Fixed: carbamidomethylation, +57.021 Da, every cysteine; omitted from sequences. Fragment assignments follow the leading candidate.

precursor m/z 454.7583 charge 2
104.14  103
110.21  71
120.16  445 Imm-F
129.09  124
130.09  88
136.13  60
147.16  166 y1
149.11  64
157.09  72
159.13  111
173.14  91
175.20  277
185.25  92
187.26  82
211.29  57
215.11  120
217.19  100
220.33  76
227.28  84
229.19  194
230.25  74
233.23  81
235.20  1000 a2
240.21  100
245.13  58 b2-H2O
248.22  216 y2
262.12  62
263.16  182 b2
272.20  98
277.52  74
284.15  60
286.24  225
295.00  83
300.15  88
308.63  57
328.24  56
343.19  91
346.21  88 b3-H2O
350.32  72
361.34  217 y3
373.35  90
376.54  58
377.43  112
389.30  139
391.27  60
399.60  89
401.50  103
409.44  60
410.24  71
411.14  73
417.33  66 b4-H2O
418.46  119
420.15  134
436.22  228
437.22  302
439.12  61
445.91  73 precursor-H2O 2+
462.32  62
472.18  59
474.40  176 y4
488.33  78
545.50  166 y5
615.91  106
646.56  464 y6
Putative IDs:
- DFTAIITK	99%
Modified residues: none; Monoisotopic mass: 907.5015 Da; Error: +0.6 ppm; Explained intensity: 39%; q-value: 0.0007; Measured neutral mass: 907.502 Da; Order not fixed by the main ion series: D1-F2

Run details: Proteins were subjected to digestion with trypsin. Fragmentation technique: HCD. MS2 resolution: low (0.5 m/z tolerance).